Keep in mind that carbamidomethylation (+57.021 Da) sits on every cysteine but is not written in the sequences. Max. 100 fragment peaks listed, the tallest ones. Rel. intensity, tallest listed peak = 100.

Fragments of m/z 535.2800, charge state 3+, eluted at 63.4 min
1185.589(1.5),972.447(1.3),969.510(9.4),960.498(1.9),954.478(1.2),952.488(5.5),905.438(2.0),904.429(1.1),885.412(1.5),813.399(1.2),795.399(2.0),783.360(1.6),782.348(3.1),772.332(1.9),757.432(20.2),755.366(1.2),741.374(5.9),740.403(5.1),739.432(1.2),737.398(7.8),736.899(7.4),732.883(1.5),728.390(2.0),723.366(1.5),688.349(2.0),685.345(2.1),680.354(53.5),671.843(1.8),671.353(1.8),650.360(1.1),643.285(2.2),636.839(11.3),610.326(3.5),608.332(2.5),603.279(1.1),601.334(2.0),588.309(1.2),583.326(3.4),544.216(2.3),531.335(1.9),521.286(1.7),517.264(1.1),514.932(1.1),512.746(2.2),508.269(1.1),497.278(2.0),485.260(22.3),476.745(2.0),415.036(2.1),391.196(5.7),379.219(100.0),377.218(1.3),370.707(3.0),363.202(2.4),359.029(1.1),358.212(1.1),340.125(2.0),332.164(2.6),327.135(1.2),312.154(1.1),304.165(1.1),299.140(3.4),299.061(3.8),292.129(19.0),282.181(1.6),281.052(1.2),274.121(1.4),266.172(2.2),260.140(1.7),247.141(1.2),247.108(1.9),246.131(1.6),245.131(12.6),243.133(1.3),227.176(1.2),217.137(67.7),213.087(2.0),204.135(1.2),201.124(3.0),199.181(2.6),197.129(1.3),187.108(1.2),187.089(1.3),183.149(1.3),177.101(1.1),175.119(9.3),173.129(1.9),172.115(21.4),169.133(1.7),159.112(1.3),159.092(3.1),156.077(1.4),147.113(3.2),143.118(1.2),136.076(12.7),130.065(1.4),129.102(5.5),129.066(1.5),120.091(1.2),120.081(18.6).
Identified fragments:
175.12 → y1
531.34 → y4
266.17 → y4^2
757.43 → y6
379.22 → y6^2
969.51 → y8
485.26 → y8^2
608.33 → y10^2
636.84 → y11^2
680.35 → y12^2
736.90 → y13^2
245.13 → b2
332.16 → b3
740.40 → y6-NH3
370.71 → y6-NH3^2
952.49 → y8-NH3
476.75 → y8-NH3^2
671.35 → y12-H2O^2
671.84 → y12-NH3^2
728.39 → y13-NH3^2
217.14 → a2
304.17 → a3
169.13 → internal VP-CO
173.13 → internal LS-CO
197.13 → internal VP
201.12 → internal LS
213.09 → internal PD
274.12 → internal SGF-H2O
292.13 → internal SGF
312.15 → internal VPD
391.20 → internal SGFV
120.08 → immonium F
737.40 → y13^2 M+1
Candidates:
1. MLSGFVPDPESLRR	0.99
Formula: C70H114N20O21S; Calculated monoisotopic mass: 1602.8188 Da; Explained intensity: 73%; Bond coverage: 8 of 13; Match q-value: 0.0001; From protein: Alpha-2-macroglobulin (LOC127362163, A0A8P4KEH9); Measured neutral mass: 1602.818 Da

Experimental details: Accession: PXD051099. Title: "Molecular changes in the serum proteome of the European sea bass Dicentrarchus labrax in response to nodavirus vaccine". Species: Dicentrarchus labrax. Conditions of this sample: material: blood serum. Proteins were digested with trypsin. These spectra were measured on Orbitrap Exploris 480.